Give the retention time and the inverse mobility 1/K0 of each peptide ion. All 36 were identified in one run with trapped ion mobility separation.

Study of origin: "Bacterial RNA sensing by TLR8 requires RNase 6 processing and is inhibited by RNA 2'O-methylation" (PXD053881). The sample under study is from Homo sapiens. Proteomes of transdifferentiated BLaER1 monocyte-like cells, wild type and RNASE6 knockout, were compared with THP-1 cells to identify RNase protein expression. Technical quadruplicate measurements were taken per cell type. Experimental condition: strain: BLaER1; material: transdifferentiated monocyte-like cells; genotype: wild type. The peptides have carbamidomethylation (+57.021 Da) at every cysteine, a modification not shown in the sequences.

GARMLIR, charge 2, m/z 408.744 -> 1/K0 0.771, RT 18.4 min
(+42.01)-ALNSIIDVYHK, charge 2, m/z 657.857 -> 1/K0 0.962, RT 60.0 min
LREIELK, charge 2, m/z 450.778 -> 1/K0 0.822, RT 15.5 min
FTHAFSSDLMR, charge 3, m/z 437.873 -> 1/K0 0.752, RT 38.7 min
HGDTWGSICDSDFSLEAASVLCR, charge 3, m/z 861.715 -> 1/K0 0.944, RT 82.3 min
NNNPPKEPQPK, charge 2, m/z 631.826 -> 1/K0 0.915, RT 5.9 min
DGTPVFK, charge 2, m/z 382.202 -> 1/K0 0.726, RT 21.9 min
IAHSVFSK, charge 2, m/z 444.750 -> 1/K0 0.809, RT 9.4 min
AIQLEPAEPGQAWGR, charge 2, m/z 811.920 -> 1/K0 1.042, RT 57.5 min
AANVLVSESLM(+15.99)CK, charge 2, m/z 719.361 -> 1/K0 0.992, RT 42.1 min
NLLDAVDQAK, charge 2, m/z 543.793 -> 1/K0 0.872, RT 50.2 min
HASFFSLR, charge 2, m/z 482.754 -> 1/K0 0.850, RT 36.4 min
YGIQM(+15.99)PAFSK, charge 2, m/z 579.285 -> 1/K0 0.892, RT 61.4 min
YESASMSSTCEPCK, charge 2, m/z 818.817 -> 1/K0 1.019, RT 14.8 min
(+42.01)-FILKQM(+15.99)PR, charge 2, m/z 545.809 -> 1/K0 0.891, RT 12.0 min
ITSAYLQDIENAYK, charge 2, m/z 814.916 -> 1/K0 1.079, RT 71.3 min
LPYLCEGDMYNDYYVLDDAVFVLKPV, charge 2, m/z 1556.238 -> 1/K0 1.475, RT 94.7 min
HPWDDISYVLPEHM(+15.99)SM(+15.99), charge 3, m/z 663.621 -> 1/K0 0.803, RT 72.5 min
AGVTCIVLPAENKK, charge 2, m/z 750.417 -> 1/K0 1.026, RT 36.3 min
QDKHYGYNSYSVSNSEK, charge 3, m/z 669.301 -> 1/K0 0.854, RT 12.9 min
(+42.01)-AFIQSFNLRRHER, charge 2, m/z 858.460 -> 1/K0 1.062, RT 59.7 min
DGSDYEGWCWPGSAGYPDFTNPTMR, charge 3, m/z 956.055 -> 1/K0 0.977, RT 86.2 min
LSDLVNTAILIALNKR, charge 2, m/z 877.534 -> 1/K0 1.201, RT 85.9 min
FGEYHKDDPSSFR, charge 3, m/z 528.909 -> 1/K0 0.819, RT 18.8 min
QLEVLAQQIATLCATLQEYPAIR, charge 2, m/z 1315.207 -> 1/K0 1.359, RT 93.9 min
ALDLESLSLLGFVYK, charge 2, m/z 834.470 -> 1/K0 1.090, RT 92.8 min
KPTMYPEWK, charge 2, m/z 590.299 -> 1/K0 0.908, RT 26.4 min
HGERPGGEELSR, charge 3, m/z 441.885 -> 1/K0 0.754, RT 6.3 min
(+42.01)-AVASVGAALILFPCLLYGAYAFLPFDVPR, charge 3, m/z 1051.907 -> 1/K0 1.088, RT 88.2 min
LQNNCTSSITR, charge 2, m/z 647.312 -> 1/K0 0.943, RT 10.0 min
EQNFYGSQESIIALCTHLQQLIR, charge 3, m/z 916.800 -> 1/K0 1.022, RT 88.2 min
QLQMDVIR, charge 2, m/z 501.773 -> 1/K0 0.869, RT 39.7 min
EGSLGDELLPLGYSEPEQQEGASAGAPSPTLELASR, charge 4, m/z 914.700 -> 1/K0 1.050, RT 85.2 min
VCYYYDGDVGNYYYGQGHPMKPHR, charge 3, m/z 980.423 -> 1/K0 1.088, RT 44.4 min
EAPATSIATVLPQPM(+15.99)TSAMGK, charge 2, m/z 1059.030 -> 1/K0 1.203, RT 67.4 min
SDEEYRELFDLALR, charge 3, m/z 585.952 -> 1/K0 0.821, RT 80.7 min